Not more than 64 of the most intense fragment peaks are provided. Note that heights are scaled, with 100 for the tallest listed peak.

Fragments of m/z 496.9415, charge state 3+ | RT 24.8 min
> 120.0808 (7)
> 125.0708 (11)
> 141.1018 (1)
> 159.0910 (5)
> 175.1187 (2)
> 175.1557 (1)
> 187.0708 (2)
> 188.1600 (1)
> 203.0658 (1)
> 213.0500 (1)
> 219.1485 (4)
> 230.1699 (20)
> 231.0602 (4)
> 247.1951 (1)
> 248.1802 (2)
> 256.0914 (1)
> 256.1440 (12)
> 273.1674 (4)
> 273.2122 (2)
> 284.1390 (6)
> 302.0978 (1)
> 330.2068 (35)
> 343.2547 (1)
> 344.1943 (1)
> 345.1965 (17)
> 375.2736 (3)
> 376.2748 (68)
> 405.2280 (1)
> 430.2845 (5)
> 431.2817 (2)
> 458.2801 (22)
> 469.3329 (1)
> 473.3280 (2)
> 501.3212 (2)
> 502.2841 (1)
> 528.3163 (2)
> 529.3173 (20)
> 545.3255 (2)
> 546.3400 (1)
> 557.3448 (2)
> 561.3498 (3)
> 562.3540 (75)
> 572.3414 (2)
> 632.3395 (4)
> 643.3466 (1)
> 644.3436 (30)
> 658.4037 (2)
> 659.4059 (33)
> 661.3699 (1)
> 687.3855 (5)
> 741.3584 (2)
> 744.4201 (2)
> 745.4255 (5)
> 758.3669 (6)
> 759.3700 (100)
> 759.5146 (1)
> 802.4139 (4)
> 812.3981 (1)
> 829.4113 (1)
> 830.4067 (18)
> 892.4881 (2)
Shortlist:
* (tmt)-DLADDAPWK(tmt), almost certain
Monoisotopic mass: 1487.8026 Da; Precursor mass error: +0.1 ppm; Bond coverage: 8 of 8; From protein: Filamin (Q90WF1); Precursor neutral mass: 1487.803 Da; Order not shown by the fragments: none
Marked peaks:
> 120.0808 (7) = ?
> 125.0708 (11) = ?
> 141.1018 (1) = ?
> 159.0910 (5) = immonium W
> 175.1187 (2) = ?
> 175.1557 (1) = ?
> 187.0708 (2) = internal-AD
> 188.1600 (1) = ?
> 203.0658 (1) = internal-DD-28
> 213.0500 (1) = ?
> 219.1485 (4) = ?
> 230.1699 (20) = tag ion
> 231.0602 (4) = internal-DD
> 247.1951 (1) = ?
> 248.1802 (2) = ?
> 256.0914 (1) = ?
> 256.1440 (12) = internal-PW-28
> 273.1674 (4) = y2-17^2
> 273.2122 (2) = ?
> 284.1390 (6) = internal-PW
> 302.0978 (1) = internal-ADD
> 330.2068 (35) = y3^2
> 343.2547 (1) = ?
> 344.1943 (1) = ?
> 345.1965 (17) = b1
> 375.2736 (3) = ?
> 376.2748 (68) = y1
> 405.2280 (1) = ?
> 430.2845 (5) = a2
> 431.2817 (2) = ?
> 458.2801 (22) = b2
> 469.3329 (1) = ?
> 473.3280 (2) = ?
> 501.3212 (2) = a3
> 502.2841 (1) = ?
> 528.3163 (2) = ?
> 529.3173 (20) = b3
> 545.3255 (2) = y2-17
> 546.3400 (1) = ?
> 557.3448 (2) = ?
> 561.3498 (3) = ?
> 562.3540 (75) = y2
> 572.3414 (2) = ?
> 632.3395 (4) = ?
> 643.3466 (1) = ?
> 644.3436 (30) = b4
> 658.4037 (2) = ?
> 659.4059 (33) = y3
> 661.3699 (1) = ?
> 687.3855 (5) = ?
> 741.3584 (2) = b5-18
> 744.4201 (2) = ?
> 745.4255 (5) = ?
> 758.3669 (6) = ?
> 759.3700 (100) = b5
> 759.5146 (1) = ?
> 802.4139 (4) = a6
> 812.3981 (1) = b6-18
> 829.4113 (1) = ?
> 830.4067 (18) = b6
> 892.4881 (2) = ?

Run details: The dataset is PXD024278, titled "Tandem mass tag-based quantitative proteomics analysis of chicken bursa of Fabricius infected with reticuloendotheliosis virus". The analysed material came from Gallus gallus. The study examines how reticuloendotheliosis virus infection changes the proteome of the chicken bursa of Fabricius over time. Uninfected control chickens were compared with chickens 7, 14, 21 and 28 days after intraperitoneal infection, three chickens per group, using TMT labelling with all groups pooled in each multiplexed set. Recorded for this sample: strain: specific-pathogen-free chicken; material: bursa of Fabricius; fraction: 5. Protein digestion was performed with trypsin. Spectra were recorded on Q Exactive Plus using HCD fragmentation.